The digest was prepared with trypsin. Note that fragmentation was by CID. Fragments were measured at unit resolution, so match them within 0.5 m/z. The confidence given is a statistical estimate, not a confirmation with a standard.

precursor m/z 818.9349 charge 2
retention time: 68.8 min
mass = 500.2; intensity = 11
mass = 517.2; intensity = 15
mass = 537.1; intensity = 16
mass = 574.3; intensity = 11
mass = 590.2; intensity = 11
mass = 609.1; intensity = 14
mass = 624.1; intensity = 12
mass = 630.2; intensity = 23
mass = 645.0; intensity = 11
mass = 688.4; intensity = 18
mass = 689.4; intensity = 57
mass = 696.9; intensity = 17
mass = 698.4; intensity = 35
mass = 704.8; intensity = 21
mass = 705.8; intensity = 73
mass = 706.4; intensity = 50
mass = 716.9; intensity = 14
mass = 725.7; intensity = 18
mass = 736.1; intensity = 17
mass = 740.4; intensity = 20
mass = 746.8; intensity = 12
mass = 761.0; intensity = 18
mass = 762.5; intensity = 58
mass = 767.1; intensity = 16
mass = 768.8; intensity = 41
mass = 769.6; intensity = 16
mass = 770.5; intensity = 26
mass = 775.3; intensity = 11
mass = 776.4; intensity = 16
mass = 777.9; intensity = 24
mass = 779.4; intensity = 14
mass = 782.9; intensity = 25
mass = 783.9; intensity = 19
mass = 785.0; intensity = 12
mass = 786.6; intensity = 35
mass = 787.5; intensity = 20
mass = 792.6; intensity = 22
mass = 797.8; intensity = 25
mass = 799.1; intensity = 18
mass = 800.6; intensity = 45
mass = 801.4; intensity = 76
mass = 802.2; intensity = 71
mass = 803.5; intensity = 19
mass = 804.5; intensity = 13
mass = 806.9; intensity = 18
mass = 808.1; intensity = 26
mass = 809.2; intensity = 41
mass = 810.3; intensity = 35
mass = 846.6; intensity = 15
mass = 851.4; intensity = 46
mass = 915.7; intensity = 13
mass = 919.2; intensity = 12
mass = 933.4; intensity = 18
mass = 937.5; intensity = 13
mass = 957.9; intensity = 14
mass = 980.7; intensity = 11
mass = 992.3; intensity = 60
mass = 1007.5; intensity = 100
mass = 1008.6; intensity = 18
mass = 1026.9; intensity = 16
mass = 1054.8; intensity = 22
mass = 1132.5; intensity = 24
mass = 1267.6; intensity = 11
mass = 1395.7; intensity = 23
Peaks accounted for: 688.4: y6 | 851.4: y7 | 1007.5: y9 | 1267.6: y11 | 1395.7: y12 | 698.4: y12^2 | 762.5: y13^2 | 517.2: b4 | 630.2: b5 | 786.6: b7 | 500.2: b4-NH3 | 787.5: b7+i | 1008.6: y9+i
Match: LQQM[+15.9949]LGVYDEILAK
Estimated confidence: weak, 50%
Not ruled out: LQQM[+15.9949]IGVYDEILAK (weak, 50%)
The sequence fits with Ile and with Leu.
Precursor neutral mass: 1635.855 Da